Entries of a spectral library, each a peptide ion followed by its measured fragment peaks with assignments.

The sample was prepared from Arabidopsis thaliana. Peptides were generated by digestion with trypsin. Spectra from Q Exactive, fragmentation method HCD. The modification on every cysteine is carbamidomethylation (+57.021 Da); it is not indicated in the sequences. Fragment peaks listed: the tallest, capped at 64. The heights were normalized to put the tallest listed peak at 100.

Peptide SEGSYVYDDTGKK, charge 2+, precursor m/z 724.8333
120.081, 6; 129.103, 60 [y1-H2O]; 136.076, 37 [imm(Y)]; 147.113, 22 [y1]; 173.427, 46; 175.119, 15;
186.125, 7; 187.109, 7; 189.087, 22 [a2]; 201.124, 12; 204.135, 43; 205.119, 6;
217.083, 24 [b2]; 223.108, 23; 247.110, 4; 250.119, 26; 251.102, 30; 272.161, 4;
274.104, 4 [b3]; 275.139, 6; 275.172, 100; 278.113, 4; 290.114, 5; 320.125, 41;
338.135, 53; 341.182, 5; 343.128, 5 [b4-H2O]; 361.138, 4 [b4]; 375.779, 4; 388.256, 33;
391.162, 6; 405.212, 12; 415.193, 5; 423.227, 6; 430.176, 4; 433.213, 54;
433.276, 11 [y4]; 447.197, 5; 448.191, 6; 451.219, 21; 459.224, 14; 463.216, 5;
475.286, 59; 476.251, 5; 477.232, 6; 486.238, 7; 494.264, 13; 504.244, 23;
522.258, 24; 525.308, 5; 548.308, 6 [y5]; 551.280, 5; 554.329, 6; 561.269, 12;
585.835, 5; 663.335, 7 [y6]; 706.392, 18; 707.381, 51; 708.376, 5; 826.396, 33 [y7];
925.462, 22 [y8]; 1042.561, 48; 1057.613, 5; 1088.522, 7 [y9]
Chance of being right: 0.95
Competing matches: SEGSYVYDDTKGK 0.05

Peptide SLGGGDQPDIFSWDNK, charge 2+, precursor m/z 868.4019
101.071, 11 [imm(Q)]; 120.081, 21 [imm(F)]; 129.103, 20 [y1-H2O]; 130.051, 10; 133.043, 6; 136.076, 6;
147.077, 29; 147.113, 8 [y1]; 159.092, 7 [imm(W)]; 169.097, 11; 171.113, 6; 173.129, 86 [a2];
173.424, 100; 173.442, 29; 183.150, 7; 185.164, 8; 187.109, 9; 200.104, 9;
201.124, 39 [b2]; 213.087, 6; 215.140, 11; 216.100, 6; 226.119, 6; 229.119, 6;
229.154, 31; 230.078, 17 [int GGD]; 240.099, 8; 240.135, 9 [b3-H2O]; 244.094, 8; 244.131, 11 [y2-NH3];
255.111, 6; 257.125, 31; 258.109, 30; 261.157, 35 [y2]; 274.120, 6; 283.108, 6;
287.100, 33 [int GGGD]; 287.132, 6; 304.128, 19; 326.174, 8 [int PDI]; 340.189, 20; 341.146, 7 [int DQP];
346.120, 6; 368.194, 34; 376.185, 32 [y3]; 393.808, 6; 409.209, 6; 415.157, 10;
467.261, 7; 468.249, 35; 514.263, 85; 539.325, 7; 542.265, 20; 562.261, 33 [y4];
567.312, 30; 569.262, 6; 649.296, 43 [y5]; 650.292, 7; 655.349, 19; 682.329, 6;
796.364, 44 [y6]; 862.378, 7; 909.437, 8 [y7]; 1121.526, 54 [y9]
Chance of being right: 0.99

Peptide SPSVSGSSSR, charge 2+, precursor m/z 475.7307
102.055, 2; 110.072, 3; 120.081, 3; 129.103, 13; 130.087, 5; 133.044, 4;
147.113, 11; 157.098, 38 [a2]; 158.091, 3 [y1-NH3]; 159.113, 16 [int SV-CO]; 167.082, 6 [b2-H2O]; 173.129, 6;
173.437, 3; 175.120, 23 [y1]; 185.093, 31 [b2]; 187.108, 6 [int SV]; 201.124, 4; 209.105, 6;
215.139, 3; 216.098, 3; 218.151, 3; 226.119, 2; 234.145, 2; 236.104, 3;
244.127, 3 [a3]; 245.126, 3 [y2-NH3]; 248.162, 3; 254.114, 28 [b3-H2O]; 258.146, 2; 262.141, 22;
266.151, 3 [int PSV-H2O]; 272.125, 13 [b3]; 273.121, 3; 278.155, 2; 284.159, 3 [int PSV]; 325.189, 4;
335.170, 3; 343.199, 5; 353.183, 5 [b4-H2O]; 356.151, 2; 374.684, 3 [y8-H2O++]; 377.166, 6;
386.166, 3; 390.211, 4; 432.214, 10 [y9++]; 436.220, 4 [y4]; 458.217, 4; 461.249, 8;
466.732, 2 [prec-H2O++]; 493.238, 22 [y5]; 562.259, 5 [y6-H2O]; 563.245, 4 [y6-NH3]; 572.281, 3; 580.270, 100 [y6];
589.306, 7; 594.311, 4; 661.326, 2 [y7-H2O]; 676.304, 2; 679.340, 30 [y7]; 748.360, 6 [y8-H2O];
749.344, 9 [y8-NH3]; 766.371, 61 [y8]; 836.371, 11; 863.425, 2 [y9]
Chance of being right: 0.99

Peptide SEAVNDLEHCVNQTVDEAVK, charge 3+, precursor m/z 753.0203
101.071, 4 [imm(Q)]; 102.055, 6 [imm(E)]; 110.072, 13 [imm(H)]; 120.081, 12; 126.055, 15; 129.102, 14 [y1-H2O];
130.086, 11 [y1-NH3]; 136.076, 20; 143.118, 18 [int AV-CO]; 145.098, 30; 147.113, 24 [y1]; 154.050, 13;
171.077, 19; 171.112, 12 [int AV]; 173.092, 18; 173.426, 33; 185.129, 4; 189.087, 72 [a2];
193.098, 10; 199.108, 8; 201.124, 7 [int TV]; 215.139, 13; 217.082, 100 [b2]; 227.102, 14;
229.118, 4 [int DL]; 229.156, 11 [y2-NH3]; 230.078, 4 [int ND]; 230.114, 12 [int QT]; 245.076, 13 [int DE]; 246.182, 14 [y2];
254.152, 4; 270.109, 7 [b3-H2O]; 288.119, 68 [b3]; 299.174, 14; 312.192, 9; 316.113, 15 [int DEA];
317.218, 15 [y3]; 329.147, 8 [int VND]; 336.119, 7; 343.160, 4 [int NDL]; 359.195, 4 [a4]; 365.182, 7;
387.187, 4 [b4]; 400.186, 7 [int AVND]; 446.262, 14 [y4]; 561.289, 19 [y5]; 597.267, 4; 632.319, 10;
660.357, 11 [y6]; 700.342, 12 [y12++]; 761.409, 16 [y7]; 824.920, 9; 840.365, 4 [b8-H2O]; 853.454, 4;
867.443, 11; 927.418, 13 [y16-NH3++]; 931.502, 7; 935.938, 18 [y16++]; 985.471, 7 [y17++]; 998.487, 10;
1003.509, 10 [y9]; 1020.993, 8 [y18++]; 1021.479, 15; 1113.532, 7
Chance of being right: 0.99